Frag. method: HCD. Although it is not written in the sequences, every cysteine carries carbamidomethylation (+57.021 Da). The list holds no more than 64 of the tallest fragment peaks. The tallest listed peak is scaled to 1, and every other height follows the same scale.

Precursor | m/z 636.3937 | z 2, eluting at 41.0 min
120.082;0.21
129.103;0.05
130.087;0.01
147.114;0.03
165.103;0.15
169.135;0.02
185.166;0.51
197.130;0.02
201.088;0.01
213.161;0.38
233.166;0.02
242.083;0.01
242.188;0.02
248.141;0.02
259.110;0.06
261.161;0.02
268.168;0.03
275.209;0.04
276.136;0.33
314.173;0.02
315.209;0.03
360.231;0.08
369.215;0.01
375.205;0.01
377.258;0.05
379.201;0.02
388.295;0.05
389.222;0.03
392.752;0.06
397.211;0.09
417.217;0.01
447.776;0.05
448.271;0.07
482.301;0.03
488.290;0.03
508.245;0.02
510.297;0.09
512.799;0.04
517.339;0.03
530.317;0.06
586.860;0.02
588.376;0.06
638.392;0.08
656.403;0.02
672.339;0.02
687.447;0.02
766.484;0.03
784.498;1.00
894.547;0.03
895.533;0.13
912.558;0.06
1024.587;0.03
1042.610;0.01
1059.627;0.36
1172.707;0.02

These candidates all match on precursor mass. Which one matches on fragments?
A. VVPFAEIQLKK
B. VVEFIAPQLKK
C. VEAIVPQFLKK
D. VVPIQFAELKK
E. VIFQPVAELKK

Option: E; peptide: VIFQPVAELKK.

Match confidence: 99%
Interpreted peaks:
imm F	120.082
y1-H2O	129.103
y1-NH3	130.087
y1	147.114
PV-CO internal	169.135
a2	185.166
PV internal	197.130
AE internal	201.088
b2	213.161
IF-CO internal	233.166
LK internal	242.188
FQ-CO internal	248.141
IF internal	261.161
PVA internal	268.168
y2	275.209
FQ internal	276.136
AEL internal	314.173
b3	360.231
y3	388.295
IFQ internal	389.222
y7++	392.752
PVAE internal	397.211
y8-H2O++	447.776
y8-NH3++	448.271
b4	488.290
PVAEL internal	510.297
y4	517.339
y9++	530.317
y10++	586.860
y5	588.376
PVAELK internal	638.392
y6	687.447
y7-H2O	766.484
y7	784.498
y8-H2O	894.547
y8-NH3	895.533
y8	912.558
y9-NH3	1042.610
y9	1059.627
y10	1172.707